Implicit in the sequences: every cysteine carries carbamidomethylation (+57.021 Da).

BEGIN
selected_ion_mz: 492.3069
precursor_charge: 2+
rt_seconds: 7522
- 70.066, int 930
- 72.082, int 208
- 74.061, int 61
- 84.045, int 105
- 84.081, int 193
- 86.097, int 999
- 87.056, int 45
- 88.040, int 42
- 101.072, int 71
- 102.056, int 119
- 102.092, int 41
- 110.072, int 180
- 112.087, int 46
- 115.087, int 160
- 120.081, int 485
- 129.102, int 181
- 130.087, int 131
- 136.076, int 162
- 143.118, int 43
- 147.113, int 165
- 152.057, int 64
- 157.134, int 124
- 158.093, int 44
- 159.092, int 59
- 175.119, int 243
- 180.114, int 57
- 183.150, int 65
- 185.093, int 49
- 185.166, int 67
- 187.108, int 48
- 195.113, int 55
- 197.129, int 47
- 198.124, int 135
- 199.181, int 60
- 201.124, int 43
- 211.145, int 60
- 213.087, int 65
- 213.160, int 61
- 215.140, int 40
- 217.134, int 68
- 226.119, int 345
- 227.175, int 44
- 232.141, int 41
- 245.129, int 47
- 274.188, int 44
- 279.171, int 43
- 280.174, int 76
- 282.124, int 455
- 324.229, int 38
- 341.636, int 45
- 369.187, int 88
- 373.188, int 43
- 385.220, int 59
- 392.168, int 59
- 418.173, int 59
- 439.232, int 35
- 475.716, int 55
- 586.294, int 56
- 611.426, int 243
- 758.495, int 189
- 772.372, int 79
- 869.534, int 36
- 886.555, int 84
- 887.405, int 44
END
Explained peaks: imm. P (70.066) | imm. Q-NH3 (84.045) | imm. L/I (86.097) | imm. Q (101.072) | imm. R-NH3 (112.087) | imm. F (120.081) | y1-NH3+ (158.093) | y1+ (175.119) | PI-CO internal (183.150) | a2+ (198.124) | IL-CO internal (199.181) | PI internal (211.145) | FP-CO internal (217.134) | b2+ (226.119) | IL internal (227.175) | FP internal (245.129) | PIL internal (324.229) | b3+ (373.188) | y5+ (611.426) | y6+ (758.495) | y7-NH3+ (869.534) | y7+ (886.555)
Best hit: PQFPILIR (prob. 95%)
Modifications: none
Monoisotopic mass: 982.5964 Da
Bond coverage: 4 of 7
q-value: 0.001
Measured neutral mass: 982.599 Da
Cleavage: one end was not made by the enzyme
Stretches of unproven order: P4-I7

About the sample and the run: The study covers Caenorhabditis elegans and Homo sapiens. Digestion protease: trypsin. Precursors were fragmented using HCD; instrument: Q Exactive HF.